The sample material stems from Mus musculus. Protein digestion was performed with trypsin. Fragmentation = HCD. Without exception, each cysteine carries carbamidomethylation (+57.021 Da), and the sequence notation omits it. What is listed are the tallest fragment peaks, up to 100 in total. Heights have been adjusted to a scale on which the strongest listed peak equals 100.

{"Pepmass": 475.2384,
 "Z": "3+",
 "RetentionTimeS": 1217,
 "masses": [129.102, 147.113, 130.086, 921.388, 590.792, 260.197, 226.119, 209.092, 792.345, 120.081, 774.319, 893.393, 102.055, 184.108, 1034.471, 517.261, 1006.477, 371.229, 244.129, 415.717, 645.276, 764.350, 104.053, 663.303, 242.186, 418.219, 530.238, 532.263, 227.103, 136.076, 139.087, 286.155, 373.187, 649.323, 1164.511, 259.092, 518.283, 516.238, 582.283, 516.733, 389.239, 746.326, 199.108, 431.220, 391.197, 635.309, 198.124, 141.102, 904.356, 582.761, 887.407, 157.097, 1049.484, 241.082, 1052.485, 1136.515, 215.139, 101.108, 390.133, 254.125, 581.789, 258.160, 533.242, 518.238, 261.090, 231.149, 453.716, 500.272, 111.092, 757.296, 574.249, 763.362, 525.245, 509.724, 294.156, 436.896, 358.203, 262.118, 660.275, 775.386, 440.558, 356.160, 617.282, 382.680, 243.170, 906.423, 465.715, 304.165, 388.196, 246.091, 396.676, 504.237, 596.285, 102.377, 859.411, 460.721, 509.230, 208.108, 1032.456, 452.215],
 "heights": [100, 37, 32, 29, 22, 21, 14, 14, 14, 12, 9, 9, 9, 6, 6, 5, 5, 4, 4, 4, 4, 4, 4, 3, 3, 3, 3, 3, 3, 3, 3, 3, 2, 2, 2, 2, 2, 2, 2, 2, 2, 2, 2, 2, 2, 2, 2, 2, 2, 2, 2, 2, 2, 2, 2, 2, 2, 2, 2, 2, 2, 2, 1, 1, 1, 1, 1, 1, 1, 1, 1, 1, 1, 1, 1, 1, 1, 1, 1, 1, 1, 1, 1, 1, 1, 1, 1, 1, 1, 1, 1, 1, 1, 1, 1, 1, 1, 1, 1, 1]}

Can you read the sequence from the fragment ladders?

The 3+ precursor at m/z 475.2384 corresponds to a neutral mass of 1422.693 Da.

y series from the C-terminal end, starting value H2O + H+ (19.018):
y1 147.113: +128.095 = K
y2 260.197: +113.084 = L/I
y3 389.239: +129.042 = E
y4 518.283: +129.044 = E
y5 649.323: +131.040 = M
y6 763.362: +114.039 = N
What remains between the final y ion and the whole peptide (MH+)? 660.34 = unidentified residues

b ladder as read from the N-terminus, with a proton (1.007) as the base:
b2 244.129: +243.122 = maybe D + K, or R + S; order not shown
b3 391.197: +147.068 = F
b? 775.386: +384.189 = unidentified residues
b? 906.423: +131.037 = M
b? 1164.511: +258.088 = a mass that would fit E + E
From the last b ion to the whole peptide (MH+, less water): 241.18 = maybe K + L/I; order not shown

From b 391.197, y 763.362 and the neutral mass: 270.15 = maybe N + R; order not shown

Result: {243.122}F{270.15}NMEELK, incomplete where a mass is shown. Any L could be I.

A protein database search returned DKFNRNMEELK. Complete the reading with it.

DK weighs 243.122, for the gap of 243.122.
NR weighs 270.144, for the gap of 270.15.
Calculated mass 1422.693 Da; observed 1422.693 Da.

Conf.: 0.99
Peak identities:
129.102 → y1-H2O
147.113 → y1
130.086 → y1-NH3
590.792 → y9(2+)
260.197 → y2
226.119 → b2-H2O
120.081 → imm F
102.055 → imm E
517.261 → y8(2+)
371.229 → y3-H2O
244.129 → b2
104.053 → imm M
242.186 → y2-H2O
418.219 → internal FNR
532.263 → internal FNRN
227.103 → b2-NH3
373.187 → b3-H2O
649.323 → y5
1164.511 → b9
518.283 → y4
516.238 → internal NRNM
582.283 → y9-NH3(2+)
389.239 → y3
391.197 → b3
582.761 → b9(2+)
1136.515 → a9
101.108 → imm K
390.133 → internal MEE
581.789 → y9-H2O(2+)
518.238 → b8(2+)
453.716 → b7(2+)
500.272 → y4-H2O
574.249 → b9-NH3(2+)
763.362 → y6
509.724 → b8-NH3(2+)
436.896 → y10(3+)
775.386 → b6
243.170 → y2-NH3
906.423 → b7
388.196 → b6(2+)
509.230 → b8-H2O(2+)